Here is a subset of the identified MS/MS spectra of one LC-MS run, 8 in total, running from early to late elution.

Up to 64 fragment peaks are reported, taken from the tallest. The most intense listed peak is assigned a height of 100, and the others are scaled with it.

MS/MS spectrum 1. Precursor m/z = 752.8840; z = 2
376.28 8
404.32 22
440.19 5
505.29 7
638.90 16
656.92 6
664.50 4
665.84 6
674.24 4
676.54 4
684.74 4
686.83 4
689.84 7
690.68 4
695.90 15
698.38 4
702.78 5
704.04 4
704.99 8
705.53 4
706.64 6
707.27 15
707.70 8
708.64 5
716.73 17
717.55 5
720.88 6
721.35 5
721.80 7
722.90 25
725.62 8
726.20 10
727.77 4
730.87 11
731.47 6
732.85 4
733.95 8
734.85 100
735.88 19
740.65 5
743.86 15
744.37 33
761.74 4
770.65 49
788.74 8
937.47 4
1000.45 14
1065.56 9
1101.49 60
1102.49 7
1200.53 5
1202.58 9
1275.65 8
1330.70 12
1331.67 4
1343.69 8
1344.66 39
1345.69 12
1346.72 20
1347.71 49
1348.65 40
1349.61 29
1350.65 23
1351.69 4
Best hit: (tmtpro)-VTGNC(cam)TQHQR - almost certain, 99%
Precursor error: -0.2 ppm; Precursor neutral mass: 1503.753 Da; Stretches of unproven order: G3-N4, C5-T6
Assignments:
376.28 8 a1
404.32 22 b1
440.19 5 y3
505.29 7 b2
638.90 16 ?
656.92 6 ?
664.50 4 ?
665.84 6 ?
674.24 4 ?
676.54 4 b4
684.74 4 ?
686.83 4 ?
689.84 7 ?
690.68 4 ?
695.90 15 ?
698.38 4 ?
702.78 5 ?
704.04 4 ?
704.99 8 ?
705.53 4 ?
706.64 6 ?
707.27 15 ?
707.70 8 ?
708.64 5 ?
716.73 17 ?
717.55 5 ?
720.88 6 ?
721.35 5 ?
721.80 7 ?
722.90 25 ?
725.62 8 ?
726.20 10 ?
727.77 4 ?
730.87 11 ?
731.47 6 ?
732.85 4 ?
733.95 8 ?
734.85 100 ?
735.88 19 ?
740.65 5 ?
743.86 15 ?
744.37 33 precursor-H2O++
761.74 4 ?
770.65 49 ?
788.74 8 ?
937.47 4 b6
1000.45 14 y8
1065.56 9 b7
1101.49 60 y9
1102.49 7 y9 iso1
1200.53 5 ?
1202.58 9 b8
1275.65 8 ?
1330.70 12 b9
1331.67 4 b9 iso1
1343.69 8 ?
1344.66 39 ?
1345.69 12 ?
1346.72 20 ?
1347.71 49 ?
1348.65 40 ?
1349.61 29 ?
1350.65 23 ?
1351.69 4 ?

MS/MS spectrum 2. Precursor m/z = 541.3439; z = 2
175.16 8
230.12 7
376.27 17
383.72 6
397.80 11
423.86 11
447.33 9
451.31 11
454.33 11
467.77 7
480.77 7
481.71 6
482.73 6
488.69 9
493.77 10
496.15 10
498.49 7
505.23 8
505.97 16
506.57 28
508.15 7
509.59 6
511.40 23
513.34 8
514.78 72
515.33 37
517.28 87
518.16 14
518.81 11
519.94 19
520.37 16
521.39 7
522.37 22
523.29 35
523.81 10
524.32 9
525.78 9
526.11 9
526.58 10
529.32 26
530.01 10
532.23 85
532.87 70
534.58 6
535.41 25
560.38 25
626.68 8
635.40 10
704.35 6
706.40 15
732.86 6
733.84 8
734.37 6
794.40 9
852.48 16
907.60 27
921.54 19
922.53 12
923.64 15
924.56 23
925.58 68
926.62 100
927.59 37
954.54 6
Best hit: (tmtpro)-AALPHLR - highly likely, 95%
Precursor error: +0.4 ppm; Precursor neutral mass: 1080.673 Da; Stretches of unproven order: P4-H5
Assignments:
175.16 8 y1
230.12 7 ?
376.27 17 b1
383.72 6 ?
397.80 11 ?
423.86 11 ?
447.33 9 b2
451.31 11 ?
454.33 11 ?
467.77 7 ?
480.77 7 ?
481.71 6 ?
482.73 6 ?
488.69 9 ?
493.77 10 ?
496.15 10 ?
498.49 7 ?
505.23 8 ?
505.97 16 ?
506.57 28 ?
508.15 7 ?
509.59 6 ?
511.40 23 ?
513.34 8 ?
514.78 72 ?
515.33 37 ?
517.28 87 ?
518.16 14 ?
518.81 11 ?
519.94 19 ?
520.37 16 ?
521.39 7 ?
522.37 22 y4
523.29 35 ?
523.81 10 ?
524.32 9 ?
525.78 9 ?
526.11 9 ?
526.58 10 ?
529.32 26 ?
530.01 10 ?
532.23 85 precursor-H2O++
532.87 70 ?
534.58 6 ?
535.41 25 ?
560.38 25 b3
626.68 8 ?
635.40 10 y5
704.35 6 ?
706.40 15 y6
732.86 6 ?
733.84 8 ?
734.37 6 ?
794.40 9 b5
852.48 16 ?
907.60 27 b6
921.54 19 ?
922.53 12 ?
923.64 15 ?
924.56 23 ?
925.58 68 ?
926.62 100 ?
927.59 37 ?
954.54 6 ?

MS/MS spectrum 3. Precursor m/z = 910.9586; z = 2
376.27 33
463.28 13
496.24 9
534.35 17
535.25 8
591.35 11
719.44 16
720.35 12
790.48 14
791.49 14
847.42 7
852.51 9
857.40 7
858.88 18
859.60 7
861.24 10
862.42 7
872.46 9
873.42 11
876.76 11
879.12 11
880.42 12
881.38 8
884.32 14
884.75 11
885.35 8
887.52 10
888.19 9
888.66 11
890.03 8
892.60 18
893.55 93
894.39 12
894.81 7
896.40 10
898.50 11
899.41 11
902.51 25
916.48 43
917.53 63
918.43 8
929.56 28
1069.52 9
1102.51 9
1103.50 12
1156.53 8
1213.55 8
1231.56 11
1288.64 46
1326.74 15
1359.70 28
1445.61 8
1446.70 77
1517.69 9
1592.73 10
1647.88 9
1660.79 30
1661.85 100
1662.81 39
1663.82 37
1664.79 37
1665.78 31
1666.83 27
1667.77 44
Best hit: (tmtpro)-ASAGGAADYSGISYAR - highly likely, 90%
Precursor error: +0.1 ppm; Precursor neutral mass: 1819.903 Da; Stretches of unproven order: G5-A6, Y9-I12, S13-R16
Assignments:
376.27 33 b1
463.28 13 b2
496.24 9 y4
534.35 17 b3
535.25 8 b3 iso1
591.35 11 b4
719.44 16 b6
720.35 12 ?
790.48 14 b7
791.49 14 ?
847.42 7 ?
852.51 9 ?
857.40 7 ?
858.88 18 ?
859.60 7 ?
861.24 10 ?
862.42 7 ?
872.46 9 ?
873.42 11 ?
876.76 11 ?
879.12 11 ?
880.42 12 ?
881.38 8 ?
884.32 14 ?
884.75 11 ?
885.35 8 ?
887.52 10 b8-H2O
888.19 9 ?
888.66 11 ?
890.03 8 ?
892.60 18 ?
893.55 93 ?
894.39 12 ?
894.81 7 ?
896.40 10 ?
898.50 11 y8-H2O
899.41 11 y8-NH3
902.51 25 ?
916.48 43 y8
917.53 63 ?
918.43 8 ?
929.56 28 ?
1069.52 9 ?
1102.51 9 y10
1103.50 12 ?
1156.53 8 y11-NH3
1213.55 8 y12-NH3
1231.56 11 ?
1288.64 46 ?
1326.74 15 ?
1359.70 28 ?
1445.61 8 y15
1446.70 77 ?
1517.69 9 ?
1592.73 10 ?
1647.88 9 ?
1660.79 30 ?
1661.85 100 ?
1662.81 39 ?
1663.82 37 ?
1664.79 37 ?
1665.78 31 ?
1666.83 27 ?
1667.77 44 ?

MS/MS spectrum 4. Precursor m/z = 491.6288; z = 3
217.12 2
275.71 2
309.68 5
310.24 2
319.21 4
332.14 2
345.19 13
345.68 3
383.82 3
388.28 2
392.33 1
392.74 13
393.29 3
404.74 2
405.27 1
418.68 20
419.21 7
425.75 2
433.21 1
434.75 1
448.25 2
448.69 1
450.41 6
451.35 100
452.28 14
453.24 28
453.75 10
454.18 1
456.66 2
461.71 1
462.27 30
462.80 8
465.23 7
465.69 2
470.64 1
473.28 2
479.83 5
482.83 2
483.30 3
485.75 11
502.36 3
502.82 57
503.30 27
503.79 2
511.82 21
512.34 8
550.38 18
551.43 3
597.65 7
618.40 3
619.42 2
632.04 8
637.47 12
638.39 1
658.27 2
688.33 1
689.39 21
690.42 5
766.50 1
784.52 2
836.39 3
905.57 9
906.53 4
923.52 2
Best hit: (tmtpro)-QQGAFSVK(tmtpro) - almost certain, 99%
Precursor error: +0.1 ppm; Precursor neutral mass: 1471.865 Da; Stretches of unproven order: Q1-G3
Assignments:
217.12 2 ?
275.71 2 ?
309.68 5 ?
310.24 2 ?
319.21 4 y3++
332.14 2 ?
345.19 13 b4++
345.68 3 ?
383.82 3 ?
388.28 2 ?
392.33 1 ?
392.74 13 y4++
393.29 3 ?
404.74 2 ?
405.27 1 ?
418.68 20 b5++
419.21 7 ?
425.75 2 ?
433.21 1 ?
434.75 1 ?
448.25 2 ?
448.69 1 ?
450.41 6 ?
451.35 100 y1
452.28 14 y1 iso1
453.24 28 b6-H2O++
453.75 10 ?
454.18 1 ?
456.66 2 ?
461.71 1 ?
462.27 30 b6++
462.80 8 ?
465.23 7 ?
465.69 2 ?
470.64 1 ?
473.28 2 ?
479.83 5 ?
482.83 2 ?
483.30 3 ?
485.75 11 precursor-H2O+++
502.36 3 ?
502.82 57 b7-H2O++
503.30 27 ?
503.79 2 ?
511.82 21 b7++ or y7-H2O++
512.34 8 ?
550.38 18 y2
551.43 3 y2 iso1
597.65 7 ?
618.40 3 b3
619.42 2 b3 iso1
632.04 8 ?
637.47 12 y3
638.39 1 y3 iso1
658.27 2 ?
688.33 1 ?
689.39 21 b4
690.42 5 b4 iso1
766.50 1 ?
784.52 2 y4
836.39 3 b5
905.57 9 b6-H2O
906.53 4 b6-H2O iso1
923.52 2 b6

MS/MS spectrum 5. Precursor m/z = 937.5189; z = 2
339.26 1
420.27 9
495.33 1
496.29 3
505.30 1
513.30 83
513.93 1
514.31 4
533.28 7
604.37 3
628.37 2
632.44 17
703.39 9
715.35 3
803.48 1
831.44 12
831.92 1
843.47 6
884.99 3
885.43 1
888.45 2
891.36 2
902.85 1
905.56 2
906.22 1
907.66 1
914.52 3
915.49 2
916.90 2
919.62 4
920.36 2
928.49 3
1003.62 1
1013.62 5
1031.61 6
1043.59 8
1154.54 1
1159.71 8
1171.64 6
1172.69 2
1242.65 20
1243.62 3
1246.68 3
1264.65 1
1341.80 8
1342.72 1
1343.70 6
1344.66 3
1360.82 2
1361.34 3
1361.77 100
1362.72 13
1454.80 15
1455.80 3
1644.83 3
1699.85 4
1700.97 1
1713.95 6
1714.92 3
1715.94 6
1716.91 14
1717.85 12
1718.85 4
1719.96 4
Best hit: (tmtpro)-DLVAQTVQSDPQLR - almost certain, 99%
Precursor error: +0.1 ppm; Precursor neutral mass: 1873.023 Da; Stretches of unproven order: T6-V7, P11-L13
Assignments:
339.26 1 ?
420.27 9 b1
495.33 1 y4-H2O
496.29 3 y4-NH3
505.30 1 a2
513.30 83 y4
513.93 1 ?
514.31 4 ?
533.28 7 b2
604.37 3 a3
628.37 2 y5
632.44 17 b3
703.39 9 b4
715.35 3 y6
803.48 1 ?
831.44 12 b5
831.92 1 ?
843.47 6 y7
884.99 3 ?
885.43 1 ?
888.45 2 ?
891.36 2 ?
902.85 1 ?
905.56 2 ?
906.22 1 ?
907.66 1 ?
914.52 3 b6-H2O
915.49 2 ?
916.90 2 ?
919.62 4 ?
920.36 2 ?
928.49 3 precursor-H2O++
1003.62 1 ?
1013.62 5 b7-H2O
1031.61 6 b7
1043.59 8 y9
1154.54 1 ?
1159.71 8 b8
1171.64 6 y10
1172.69 2 y10 iso1
1242.65 20 y11
1243.62 3 y11 iso1
1246.68 3 b9
1264.65 1 ?
1341.80 8 y12
1342.72 1 y12 iso1
1343.70 6 b10-H2O
1344.66 3 ?
1360.82 2 ?
1361.34 3 ?
1361.77 100 b10
1362.72 13 b10 iso1
1454.80 15 y13
1455.80 3 y13 iso1
1644.83 3 ?
1699.85 4 b13
1700.97 1 b13 iso1
1713.95 6 ?
1714.92 3 ?
1715.94 6 ?
1716.91 14 ?
1717.85 12 ?
1718.85 4 ?
1719.96 4 ?

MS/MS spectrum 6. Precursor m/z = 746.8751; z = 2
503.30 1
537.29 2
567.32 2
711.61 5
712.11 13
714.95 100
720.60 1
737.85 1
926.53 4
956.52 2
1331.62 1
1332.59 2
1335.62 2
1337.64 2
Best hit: (tmtpro)-M(ox)DLFEYQAR - highly likely, 90%
Precursor error: +0.3 ppm; Precursor neutral mass: 1491.736 Da; Stretches of unproven order: M1-D2, L3-E5, Y6-R9
Assignments:
503.30 1 ?
537.29 2 y4
567.32 2 b2
711.61 5 ?
712.11 13 ?
714.95 100 ?
720.60 1 ?
737.85 1 ?
926.53 4 y7
956.52 2 b5
1331.62 1 ?
1332.59 2 ?
1335.62 2 ?
1337.64 2 ?

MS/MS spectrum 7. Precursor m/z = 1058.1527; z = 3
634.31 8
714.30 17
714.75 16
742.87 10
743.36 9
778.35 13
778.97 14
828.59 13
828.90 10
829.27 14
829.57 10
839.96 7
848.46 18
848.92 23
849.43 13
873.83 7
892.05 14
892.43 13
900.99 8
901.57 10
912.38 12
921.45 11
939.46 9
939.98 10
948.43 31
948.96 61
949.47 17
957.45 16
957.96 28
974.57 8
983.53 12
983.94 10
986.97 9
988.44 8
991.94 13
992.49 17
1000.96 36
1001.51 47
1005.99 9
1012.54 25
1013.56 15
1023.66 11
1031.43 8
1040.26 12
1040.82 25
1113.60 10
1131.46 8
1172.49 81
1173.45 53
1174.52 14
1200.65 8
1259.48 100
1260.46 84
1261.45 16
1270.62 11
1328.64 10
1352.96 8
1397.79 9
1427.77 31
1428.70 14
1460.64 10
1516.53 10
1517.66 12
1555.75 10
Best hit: (tmtpro)-FSSDGTITSQVGATGSLSPYDYDGGDDR - highly likely, 90%
Precursor error: -2.5 ppm; Precursor neutral mass: 3171.436 Da; Stretches of unproven order: F1-I7, G12-A13, G15-S16, P19-Y20, D21-Y22, D23-R28
Assignments:
634.31 8 y6
714.30 17 ?
714.75 16 ?
742.87 10 ?
743.36 9 ?
778.35 13 ?
778.97 14 ?
828.59 13 ?
828.90 10 ?
829.27 14 b14++
829.57 10 ?
839.96 7 ?
848.46 18 b15-H2O++
848.92 23 ?
849.43 13 ?
873.83 7 y17++
892.05 14 b16-H2O++
892.43 13 ?
900.99 8 b16++
901.57 10 ?
912.38 12 y8
921.45 11 ?
939.46 9 ?
939.98 10 ?
948.43 31 b17-H2O++
948.96 61 ?
949.47 17 ?
957.45 16 b17++
957.96 28 ?
974.57 8 ?
983.53 12 ?
983.94 10 ?
986.97 9 y19++
988.44 8 ?
991.94 13 ?
992.49 17 ?
1000.96 36 ?
1001.51 47 b18++
1005.99 9 ?
1012.54 25 b7
1013.56 15 b7 iso1
1023.66 11 ?
1031.43 8 ?
1040.26 12 ?
1040.82 25 ?
1113.60 10 b8
1131.46 8 b20++
1172.49 81 y10
1173.45 53 y10 iso1
1174.52 14 ?
1200.65 8 b9
1259.48 100 y11
1260.46 84 y11 iso1
1261.45 16 ?
1270.62 11 ?
1328.64 10 b10
1352.96 8 y27-NH3++
1397.79 9 ?
1427.77 31 b11
1428.70 14 b11 iso1
1460.64 10 ?
1516.53 10 y14
1517.66 12 ?
1555.75 10 b13

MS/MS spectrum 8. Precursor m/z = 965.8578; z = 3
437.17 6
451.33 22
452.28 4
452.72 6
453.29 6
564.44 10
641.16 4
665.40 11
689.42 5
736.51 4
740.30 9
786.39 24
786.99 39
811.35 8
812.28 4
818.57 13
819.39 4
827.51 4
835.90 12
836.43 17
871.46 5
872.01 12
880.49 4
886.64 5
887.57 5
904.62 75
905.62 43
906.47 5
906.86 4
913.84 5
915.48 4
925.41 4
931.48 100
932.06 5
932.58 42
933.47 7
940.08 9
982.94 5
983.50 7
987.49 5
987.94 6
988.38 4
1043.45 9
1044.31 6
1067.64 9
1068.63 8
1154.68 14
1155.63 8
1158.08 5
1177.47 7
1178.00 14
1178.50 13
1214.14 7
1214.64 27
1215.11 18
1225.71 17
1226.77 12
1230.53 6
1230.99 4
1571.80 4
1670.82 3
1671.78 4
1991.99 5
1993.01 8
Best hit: (tmtpro)-VDAVEIPDDQNAVASYPAATLK(tmtpro) - almost certain, 99%
Precursor error: -0.2 ppm; Precursor neutral mass: 2894.552 Da; Stretches of unproven order: V1-V4, P7-A12, P17-A18
Assignments:
437.17 6 ?
451.33 22 y1
452.28 4 y1 iso1
452.72 6 y6++
453.29 6 ?
564.44 10 y2
641.16 4 ?
665.40 11 y3
689.42 5 b4
736.51 4 y4
740.30 9 ?
786.39 24 b12++
786.99 39 ?
811.35 8 ?
812.28 4 ?
818.57 13 b5
819.39 4 ?
827.51 4 ?
835.90 12 b13++
836.43 17 ?
871.46 5 b14++
872.01 12 ?
880.49 4 ?
886.64 5 y6-H2O
887.57 5 y6-NH3
904.62 75 y6
905.62 43 y6 iso1
906.47 5 ?
906.86 4 ?
913.84 5 ?
915.48 4 ?
925.41 4 ?
931.48 100 b6
932.06 5 ?
932.58 42 ?
933.47 7 ?
940.08 9 ?
982.94 5 ?
983.50 7 y16++
987.49 5 b16-H2O++
987.94 6 ?
988.38 4 ?
1043.45 9 ?
1044.31 6 ?
1067.64 9 y7
1068.63 8 ?
1154.68 14 y8
1155.63 8 y8 iso1
1158.08 5 ?
1177.47 7 ?
1178.00 14 ?
1178.50 13 ?
1214.14 7 b21-H2O++
1214.64 27 ?
1215.11 18 ?
1225.71 17 y9
1226.77 12 y9 iso1
1230.53 6 ?
1230.99 4 ?
1571.80 4 b12
1670.82 3 b13
1671.78 4 b13 iso1
1991.99 5 b16
1993.01 8 ?

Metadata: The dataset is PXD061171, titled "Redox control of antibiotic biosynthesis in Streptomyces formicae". Species sampled: Streptomyces formicae. The digest was prepared with trypsin. Mass spectrometer Orbitrap Eclipse, fragmentation CID. Fragment masses are of low resolution, good to about 0.5 m/z.